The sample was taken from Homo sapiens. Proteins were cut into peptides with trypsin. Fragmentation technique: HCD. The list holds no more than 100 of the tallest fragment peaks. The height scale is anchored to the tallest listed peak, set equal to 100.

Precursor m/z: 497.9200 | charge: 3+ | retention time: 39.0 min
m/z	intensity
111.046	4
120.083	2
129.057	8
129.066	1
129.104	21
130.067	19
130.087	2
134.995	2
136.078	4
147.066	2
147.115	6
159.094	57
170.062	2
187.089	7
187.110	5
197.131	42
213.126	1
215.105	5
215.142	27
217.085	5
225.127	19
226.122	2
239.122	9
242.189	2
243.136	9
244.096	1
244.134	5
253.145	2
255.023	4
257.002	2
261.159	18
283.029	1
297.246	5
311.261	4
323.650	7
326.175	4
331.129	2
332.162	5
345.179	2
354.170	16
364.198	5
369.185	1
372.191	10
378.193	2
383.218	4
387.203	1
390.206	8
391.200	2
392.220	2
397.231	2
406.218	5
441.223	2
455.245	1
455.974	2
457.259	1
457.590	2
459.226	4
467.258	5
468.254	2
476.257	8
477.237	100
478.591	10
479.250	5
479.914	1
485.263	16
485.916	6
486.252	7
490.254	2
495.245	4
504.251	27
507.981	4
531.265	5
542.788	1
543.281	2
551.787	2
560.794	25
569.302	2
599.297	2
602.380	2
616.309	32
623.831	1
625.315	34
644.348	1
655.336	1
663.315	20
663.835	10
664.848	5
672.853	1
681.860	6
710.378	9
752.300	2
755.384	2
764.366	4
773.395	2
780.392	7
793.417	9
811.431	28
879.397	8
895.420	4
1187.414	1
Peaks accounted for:
m/z 129.104: y1-18
m/z 130.087: y1-17
m/z 147.115: y1
m/z 159.094: W immonium
m/z 187.089: y3-17^2+
m/z 215.142: a2
m/z 217.085: internal N(deam)T
m/z 225.127: b2-18
m/z 239.122: y4^2+
m/z 242.189: internal LK
m/z 243.136: b2
m/z 244.096: internal EN
m/z 244.134: y2-17
m/z 261.159: y2
m/z 323.650: y5-17^2+
m/z 331.129: internal SEN
m/z 332.162: y5^2+
m/z 345.179: internal KN(deam)T
m/z 354.170: b3-18
m/z 372.191: y3-18
m/z 390.206: y3
m/z 406.218: b7-18^2+
m/z 459.226: y4-18
m/z 467.258: b4-18
m/z 477.237: y4
m/z 485.263: b4
m/z 495.245: y8-18^2+
m/z 504.251: y8^2+
m/z 531.265: internal KN(deam)TW
m/z 551.787: y9-18^2+
m/z 560.794: y9^2+
m/z 616.309: y10-18^2+
m/z 625.315: y10^2+
m/z 663.315: y5
m/z 672.853: y11-18^2+
m/z 681.860: y11^2+
m/z 710.378: b6-18
m/z 764.366: y6
m/z 811.431: b7-18
m/z 879.397: y7
Proposed sequence: ELELKN(deam)TWSENK
Match confidence: firm
Matched intensity: 69%
Measured neutral mass: 1490.738 Da
Stretches of unproven order: none